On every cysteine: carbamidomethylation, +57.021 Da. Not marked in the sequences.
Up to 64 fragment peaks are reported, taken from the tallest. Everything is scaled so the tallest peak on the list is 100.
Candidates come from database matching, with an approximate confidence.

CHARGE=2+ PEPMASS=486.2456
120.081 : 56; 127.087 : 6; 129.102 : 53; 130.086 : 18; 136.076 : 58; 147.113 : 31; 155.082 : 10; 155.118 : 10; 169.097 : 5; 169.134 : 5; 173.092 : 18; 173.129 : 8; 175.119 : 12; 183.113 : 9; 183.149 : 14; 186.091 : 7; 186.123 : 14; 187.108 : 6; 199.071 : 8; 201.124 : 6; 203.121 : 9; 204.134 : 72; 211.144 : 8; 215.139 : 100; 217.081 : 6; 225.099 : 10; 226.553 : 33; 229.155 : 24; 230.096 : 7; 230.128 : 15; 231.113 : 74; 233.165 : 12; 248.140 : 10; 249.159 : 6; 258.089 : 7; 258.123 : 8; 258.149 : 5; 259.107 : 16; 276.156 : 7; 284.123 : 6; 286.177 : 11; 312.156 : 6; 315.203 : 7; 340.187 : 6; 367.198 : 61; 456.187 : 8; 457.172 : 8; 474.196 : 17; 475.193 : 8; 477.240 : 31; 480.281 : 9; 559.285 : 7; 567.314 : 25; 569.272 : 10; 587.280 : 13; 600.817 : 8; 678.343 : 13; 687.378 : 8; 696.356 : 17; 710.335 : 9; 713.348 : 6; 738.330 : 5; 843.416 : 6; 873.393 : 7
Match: QFESIYGK
Chance of being right: 99%
PTMs: none | Molecular formula: C45H66N10O14 | Calculated mass: 970.4760 Da | Error: +0.7 ppm | Intensity explained: 52% | Bonds covered: 6 of 7 | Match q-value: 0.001 | Precursor neutral mass: 970.477 Da | Order not shown by the fragments: Q1-F2
Fragment matches: 120.081 -> Imm-F; 129.102 -> y1-H2O+; 130.086 -> y1-NH3+; 136.076 -> Imm-Y; 147.113 -> y1+; 173.129 -> SI-CO internal; 183.113 -> SI-H2O internal; 186.123 -> y2-H2O+; 187.108 -> y2-NH3+; 199.071 -> ES-H2O internal; 201.124 -> SI internal; 204.134 -> y2+; 217.081 -> ES internal; 248.140 -> a2+; 258.123 -> b2-H2O+; 259.107 -> b2-NH3+; 367.198 -> y3+; 474.196 -> b4-H2O+; 477.240 -> precursor-H2O++; 480.281 -> y4+; 567.314 -> y5+; 587.280 -> b5-H2O+; 678.343 -> y6-H2O+; 696.356 -> y6+

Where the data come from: The sample analysed here came from Fervidobacterium changbaicum. Experimental condition: strain: CBS-1; genome: CP026721. The protein sample was treated with trypsin for digestion. Acquisition was done on Orbitrap Exploris 480.